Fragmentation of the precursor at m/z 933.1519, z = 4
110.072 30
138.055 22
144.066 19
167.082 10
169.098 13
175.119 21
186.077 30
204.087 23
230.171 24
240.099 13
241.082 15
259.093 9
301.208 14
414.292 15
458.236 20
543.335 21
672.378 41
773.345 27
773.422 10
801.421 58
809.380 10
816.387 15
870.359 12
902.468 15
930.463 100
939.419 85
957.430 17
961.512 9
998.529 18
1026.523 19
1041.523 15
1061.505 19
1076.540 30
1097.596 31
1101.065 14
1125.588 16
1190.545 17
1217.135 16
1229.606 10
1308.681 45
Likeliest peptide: unidentified
Observed mass: 3728.578 Da

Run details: The sample comes from Mus musculus. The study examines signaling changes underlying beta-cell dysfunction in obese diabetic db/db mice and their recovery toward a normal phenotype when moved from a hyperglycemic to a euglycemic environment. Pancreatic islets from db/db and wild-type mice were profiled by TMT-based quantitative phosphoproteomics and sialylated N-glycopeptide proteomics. The sample: strain: C57BL/6J; material: pancreatic islets.